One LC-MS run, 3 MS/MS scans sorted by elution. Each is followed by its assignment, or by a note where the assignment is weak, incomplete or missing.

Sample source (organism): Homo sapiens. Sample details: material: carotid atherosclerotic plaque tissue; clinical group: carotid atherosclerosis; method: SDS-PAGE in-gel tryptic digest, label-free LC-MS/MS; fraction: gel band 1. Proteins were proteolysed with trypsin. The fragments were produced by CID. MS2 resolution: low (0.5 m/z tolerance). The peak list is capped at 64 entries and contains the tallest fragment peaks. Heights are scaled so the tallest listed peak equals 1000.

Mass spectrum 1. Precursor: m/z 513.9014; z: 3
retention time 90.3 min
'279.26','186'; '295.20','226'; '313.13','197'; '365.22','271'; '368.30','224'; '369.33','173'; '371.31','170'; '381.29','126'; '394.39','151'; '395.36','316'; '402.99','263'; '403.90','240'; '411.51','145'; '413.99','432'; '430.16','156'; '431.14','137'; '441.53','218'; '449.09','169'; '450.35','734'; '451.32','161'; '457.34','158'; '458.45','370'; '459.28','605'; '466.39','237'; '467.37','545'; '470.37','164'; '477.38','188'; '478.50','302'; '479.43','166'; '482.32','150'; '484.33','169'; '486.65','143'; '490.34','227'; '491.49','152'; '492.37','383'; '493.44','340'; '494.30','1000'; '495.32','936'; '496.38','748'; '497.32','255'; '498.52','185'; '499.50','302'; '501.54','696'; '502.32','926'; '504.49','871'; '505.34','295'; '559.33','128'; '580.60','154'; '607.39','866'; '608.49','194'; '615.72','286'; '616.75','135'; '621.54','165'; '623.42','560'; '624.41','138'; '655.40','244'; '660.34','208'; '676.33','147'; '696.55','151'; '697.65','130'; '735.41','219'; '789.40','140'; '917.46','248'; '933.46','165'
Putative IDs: {"TEH[Oxidation]YEEQIEAFK": "65%"}
Matched peaks:
'279.26','186' ?; '295.20','226' ?; '313.13','197' ?; '365.22','271' y3; '368.30','224' y6²⁺; '369.33','173' ?; '371.31','170' ?; '381.29','126' ?; '394.39','151' ?; '395.36','316' ?; '402.99','263' ?; '403.90','240' ?; '411.51','145' ?; '413.99','432' ?; '430.16','156' ?; '431.14','137' ?; '441.53','218' ?; '449.09','169' ?; '450.35','734' ?; '451.32','161' ?; '457.34','158' ?; '458.45','370' ?; '459.28','605' ?; '466.39','237' ?; '467.37','545' b7²⁺; '470.37','164' ?; '477.38','188' ?; '478.50','302' ?; '479.43','166' ?; '482.32','150' ?; '484.33','169' ?; '486.65','143' ?; '490.34','227' ?; '491.49','152' ?; '492.37','383' ?; '493.44','340' ?; '494.30','1000' y4; '495.32','936' ?; '496.38','748' ?; '497.32','255' ?; '498.52','185' ?; '499.50','302' ?; '501.54','696' ?; '502.32','926' ?; '504.49','871' ?; '505.34','295' ?; '559.33','128' ?; '580.60','154' ?; '607.39','866' y5; '608.49','194' y5 iso1; '615.72','286' ?; '616.75','135' ?; '621.54','165' ?; '623.42','560' ?; '624.41','138' ?; '655.40','244' y10²⁺; '660.34','208' ?; '676.33','147' b5; '696.55','151' ?; '697.65','130' ?; '735.41','219' y6; '789.40','140' ?; '917.46','248' ?; '933.46','165' b7

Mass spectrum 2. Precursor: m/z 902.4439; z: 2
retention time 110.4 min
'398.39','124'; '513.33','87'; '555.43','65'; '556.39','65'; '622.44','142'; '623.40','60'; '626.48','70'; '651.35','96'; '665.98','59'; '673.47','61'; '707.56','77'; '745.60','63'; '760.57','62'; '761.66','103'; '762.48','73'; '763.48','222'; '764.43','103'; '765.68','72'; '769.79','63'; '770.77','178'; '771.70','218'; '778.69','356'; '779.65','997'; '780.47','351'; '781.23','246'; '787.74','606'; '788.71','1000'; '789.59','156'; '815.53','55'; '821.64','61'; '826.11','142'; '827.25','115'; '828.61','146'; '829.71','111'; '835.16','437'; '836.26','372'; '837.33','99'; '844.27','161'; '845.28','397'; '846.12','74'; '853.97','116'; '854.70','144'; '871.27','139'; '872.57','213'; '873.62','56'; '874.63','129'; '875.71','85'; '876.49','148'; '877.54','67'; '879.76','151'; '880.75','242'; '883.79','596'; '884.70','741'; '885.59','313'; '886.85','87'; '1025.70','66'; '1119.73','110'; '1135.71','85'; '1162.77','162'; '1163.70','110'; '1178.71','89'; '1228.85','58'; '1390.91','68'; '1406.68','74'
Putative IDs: none found

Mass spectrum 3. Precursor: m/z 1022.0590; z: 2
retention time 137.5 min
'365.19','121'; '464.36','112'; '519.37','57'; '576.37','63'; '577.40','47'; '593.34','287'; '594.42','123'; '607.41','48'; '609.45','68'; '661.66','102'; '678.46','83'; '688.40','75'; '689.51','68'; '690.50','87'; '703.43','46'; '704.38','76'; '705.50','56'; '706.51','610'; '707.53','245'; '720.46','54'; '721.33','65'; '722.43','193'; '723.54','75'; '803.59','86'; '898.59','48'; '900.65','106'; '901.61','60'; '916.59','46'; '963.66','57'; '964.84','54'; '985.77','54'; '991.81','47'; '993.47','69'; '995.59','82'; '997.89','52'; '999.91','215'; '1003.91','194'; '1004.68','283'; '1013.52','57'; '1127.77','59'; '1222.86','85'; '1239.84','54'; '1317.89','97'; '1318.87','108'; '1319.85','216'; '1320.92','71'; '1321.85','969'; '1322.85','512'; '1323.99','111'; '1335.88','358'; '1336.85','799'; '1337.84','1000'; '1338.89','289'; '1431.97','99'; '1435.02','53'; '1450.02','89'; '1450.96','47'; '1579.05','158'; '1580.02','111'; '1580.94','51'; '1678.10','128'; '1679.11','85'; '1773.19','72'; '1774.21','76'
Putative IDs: {"NHLVEIPP[Oxidation]NLPSSLVELR": "30%", "NHLVEIPPNLP[Oxidation]SSLVELR": "25%", "NHLVEIP[Oxidation]PNLPSSLVELR": "20%"}
The site of the modification is ambiguous.
Matched peaks, taking the likeliest candidate:
'365.19','121' b3; '464.36','112' b4; '519.37','57' ?; '576.37','63' b5-NH3; '577.40','47' ?; '593.34','287' b5; '594.42','123' b5 iso1; '607.41','48' ?; '609.45','68' ?; '661.66','102' ?; '678.46','83' a6; '688.40','75' b6-H2O; '689.51','68' ?; '690.50','87' ?; '703.43','46' ?; '704.38','76' ?; '705.50','56' ?; '706.51','610' b6; '707.53','245' b6 iso1; '720.46','54' ?; '721.33','65' ?; '722.43','193' ?; '723.54','75' ?; '803.59','86' y7 or b7; '898.59','48' b8-H2O; '900.65','106' y8; '901.61','60' y8 iso1; '916.59','46' b8; '963.66','57' ?; '964.84','54' ?; '985.77','54' ?; '991.81','47' ?; '993.47','69' ?; '995.59','82' y9-H2O; '997.89','52' ?; '999.91','215' ?; '1003.91','194' ?; '1004.68','283' ?; '1013.52','57' ?; '1127.77','59' y10; '1222.86','85' y11-H2O or b11-H2O; '1239.84','54' ?; '1317.89','97' ?; '1318.87','108' ?; '1319.85','216' y12-H2O; '1320.92','71' y12-H2O iso1; '1321.85','969' ?; '1322.85','512' ?; '1323.99','111' ?; '1335.88','358' ?; '1336.85','799' ?; '1337.84','1000' y12; '1338.89','289' y12 iso1; '1431.97','99' ?; '1435.02','53' ?; '1450.02','89' ?; '1450.96','47' ?; '1579.05','158' ?; '1580.02','111' ?; '1580.94','51' ?; '1678.10','128' ?; '1679.11','85' ?; '1773.19','72' ?; '1774.21','76' ?